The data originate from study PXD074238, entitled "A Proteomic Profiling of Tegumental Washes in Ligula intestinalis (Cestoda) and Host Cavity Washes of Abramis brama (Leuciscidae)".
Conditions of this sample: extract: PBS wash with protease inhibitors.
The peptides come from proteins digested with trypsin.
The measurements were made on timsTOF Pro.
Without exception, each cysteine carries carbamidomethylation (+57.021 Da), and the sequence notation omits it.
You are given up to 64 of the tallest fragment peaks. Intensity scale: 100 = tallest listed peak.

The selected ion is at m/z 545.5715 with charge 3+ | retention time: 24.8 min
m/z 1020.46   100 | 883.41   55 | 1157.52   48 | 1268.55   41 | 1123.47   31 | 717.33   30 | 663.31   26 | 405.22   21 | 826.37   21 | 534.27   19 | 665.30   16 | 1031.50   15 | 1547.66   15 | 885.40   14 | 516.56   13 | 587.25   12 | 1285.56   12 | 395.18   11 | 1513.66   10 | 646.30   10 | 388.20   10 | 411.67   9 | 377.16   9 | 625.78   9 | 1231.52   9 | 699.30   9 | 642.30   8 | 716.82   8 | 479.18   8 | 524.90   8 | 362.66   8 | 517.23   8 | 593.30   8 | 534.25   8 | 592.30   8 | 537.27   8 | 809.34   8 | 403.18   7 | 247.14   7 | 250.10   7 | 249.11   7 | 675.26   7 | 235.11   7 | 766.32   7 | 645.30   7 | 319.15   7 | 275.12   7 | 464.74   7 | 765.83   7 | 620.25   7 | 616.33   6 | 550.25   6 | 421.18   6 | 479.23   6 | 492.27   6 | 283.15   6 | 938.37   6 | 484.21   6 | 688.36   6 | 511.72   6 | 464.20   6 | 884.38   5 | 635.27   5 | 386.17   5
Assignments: y_3 405.22; y_4 534.27; y_5 663.31; y_6 826.37; y_7 883.41; y_8 1020.46; y_9 1157.52; y_10 1285.56; y_11²⁺ 716.82; y_12 1547.66; y_12³⁺ 516.56; b_7 809.34; y_3-NH3 388.20; y_4-NH3 517.23; y_5-H2O 645.30; y_10-NH3 1268.55; y_12-NH3²⁺ 765.83; int QHH 403.18; int GYEE 479.18; int FQHH 550.25
Interpretation: SDFQHHGYEEMVR (99%)
Elemental formula: C70H99N21O23S | Mass error: -1.0 ppm | Observed mass: 1633.693 Da | Termini: one end was not made by the enzyme | Order not fixed by the main ion series: M11-R13